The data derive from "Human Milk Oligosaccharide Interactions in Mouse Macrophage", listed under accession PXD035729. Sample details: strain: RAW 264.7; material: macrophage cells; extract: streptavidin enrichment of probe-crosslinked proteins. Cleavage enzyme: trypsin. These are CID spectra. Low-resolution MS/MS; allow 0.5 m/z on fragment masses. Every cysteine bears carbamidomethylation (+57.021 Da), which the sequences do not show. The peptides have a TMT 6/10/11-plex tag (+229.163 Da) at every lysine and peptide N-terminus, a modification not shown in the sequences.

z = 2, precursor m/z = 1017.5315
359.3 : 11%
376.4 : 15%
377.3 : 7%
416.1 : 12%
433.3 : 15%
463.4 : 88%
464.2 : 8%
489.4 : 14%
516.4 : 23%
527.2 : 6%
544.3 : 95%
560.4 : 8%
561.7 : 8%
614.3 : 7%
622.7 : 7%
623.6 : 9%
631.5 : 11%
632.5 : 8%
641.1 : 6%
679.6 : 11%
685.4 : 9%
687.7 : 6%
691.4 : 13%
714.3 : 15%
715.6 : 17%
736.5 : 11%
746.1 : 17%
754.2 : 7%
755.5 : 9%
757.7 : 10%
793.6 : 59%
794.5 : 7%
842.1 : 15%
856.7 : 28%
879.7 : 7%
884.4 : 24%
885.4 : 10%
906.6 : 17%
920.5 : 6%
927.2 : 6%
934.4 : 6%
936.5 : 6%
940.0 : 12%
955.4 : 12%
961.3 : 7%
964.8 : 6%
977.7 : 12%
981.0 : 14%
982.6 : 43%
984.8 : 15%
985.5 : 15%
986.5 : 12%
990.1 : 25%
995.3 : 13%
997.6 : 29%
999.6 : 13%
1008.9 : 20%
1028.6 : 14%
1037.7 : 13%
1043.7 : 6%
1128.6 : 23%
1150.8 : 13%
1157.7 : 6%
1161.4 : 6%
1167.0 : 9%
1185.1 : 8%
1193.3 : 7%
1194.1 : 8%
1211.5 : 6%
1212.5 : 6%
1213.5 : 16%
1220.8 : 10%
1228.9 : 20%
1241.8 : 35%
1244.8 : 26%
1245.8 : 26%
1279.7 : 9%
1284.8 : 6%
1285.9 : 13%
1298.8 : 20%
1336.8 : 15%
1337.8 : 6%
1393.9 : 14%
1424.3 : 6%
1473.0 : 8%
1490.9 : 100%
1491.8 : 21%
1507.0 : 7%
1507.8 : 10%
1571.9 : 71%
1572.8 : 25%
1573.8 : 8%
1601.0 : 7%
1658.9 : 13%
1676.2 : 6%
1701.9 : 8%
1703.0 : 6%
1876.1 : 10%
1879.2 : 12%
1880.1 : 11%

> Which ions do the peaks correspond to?
y1 376.4; y2 463.4; y5 736.5; y6 793.6; y7 906.6; y8 1037.7; y9 1150.8; y10 1279.7; y11 1336.8; y12 1393.9; y13 1490.9; y13++ 746.1; b1 359.3; b3 544.3; b6 755.5; b8 997.6; b9 1128.6; b10 1241.8; b11 1298.8; b14 1571.9; b15 1658.9; y14-H2O 1601.0; b3-NH3 527.2; a3 516.4; precursor-H2O++ 1008.9; y2 isotope 464.2; y6 isotope 794.5; y13 isotope 1491.8; b14 isotope 1572.8

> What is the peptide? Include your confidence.
EGQPGGELMLGGTDSK
P(correct): 0.99
Also possible: none

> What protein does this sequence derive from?
Cathepsin D (Ctsd, P18242), residues 236 to 251; it is shared, with other genes numbering 1.